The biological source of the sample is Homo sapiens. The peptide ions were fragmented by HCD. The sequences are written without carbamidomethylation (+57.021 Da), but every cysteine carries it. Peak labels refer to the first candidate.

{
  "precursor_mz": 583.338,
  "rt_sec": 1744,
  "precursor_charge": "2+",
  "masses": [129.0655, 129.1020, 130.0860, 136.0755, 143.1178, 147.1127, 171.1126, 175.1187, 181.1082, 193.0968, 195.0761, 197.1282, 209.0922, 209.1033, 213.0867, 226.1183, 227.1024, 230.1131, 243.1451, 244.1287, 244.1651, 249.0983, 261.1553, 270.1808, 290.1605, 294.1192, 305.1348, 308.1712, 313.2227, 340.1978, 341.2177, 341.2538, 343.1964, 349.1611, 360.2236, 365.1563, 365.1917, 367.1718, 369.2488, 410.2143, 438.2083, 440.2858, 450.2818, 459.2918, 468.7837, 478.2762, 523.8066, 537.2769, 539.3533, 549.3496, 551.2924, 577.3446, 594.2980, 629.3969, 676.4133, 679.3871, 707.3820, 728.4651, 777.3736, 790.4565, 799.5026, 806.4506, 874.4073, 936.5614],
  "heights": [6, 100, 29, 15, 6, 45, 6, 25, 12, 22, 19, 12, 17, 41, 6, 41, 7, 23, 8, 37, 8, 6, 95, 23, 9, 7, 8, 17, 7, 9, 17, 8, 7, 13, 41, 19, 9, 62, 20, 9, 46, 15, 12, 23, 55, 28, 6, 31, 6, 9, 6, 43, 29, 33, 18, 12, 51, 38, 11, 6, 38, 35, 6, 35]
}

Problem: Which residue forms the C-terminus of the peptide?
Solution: Lysine (K)

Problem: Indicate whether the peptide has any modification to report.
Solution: No reportable modification.

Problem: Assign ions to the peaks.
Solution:
147.1127,y(1)
261.1553,y(2)
360.2236,y(3)
459.2918,y(4)
629.3969,y(6)
728.4651,y(7)
799.5026,y(8)
936.5614,y(9)
468.7837,y(9)^2+
230.1131,b(2)
367.1718,b(3)
438.2083,b(4)
537.2769,b(5)
594.2980,b(6)
707.3820,b(7)
806.4506,b(8)
129.1020,y(1)-H2O
130.0860,y(1)-NH3
243.1451,y(2)-H2O
244.1287,y(2)-NH3
343.1964,y(3)-NH3
213.0867,b(2)-NH3
349.1611,b(3)-H2O
410.2143,a(4)
679.3871,a(7)
143.1178,internal-AV-CO
171.1126,internal-AV
181.1082,internal-HA-CO
209.1033,internal-HA
270.1808,internal-VGI
308.1712,internal-HAV
341.2177,internal-AVGI
365.1917,internal-HAVG
369.2488,internal-VGIV

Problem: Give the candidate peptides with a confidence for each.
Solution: TQHAVGIVVNK, probability 99%

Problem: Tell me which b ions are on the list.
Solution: b2, b3, b4, b5, b6, b7 and b8.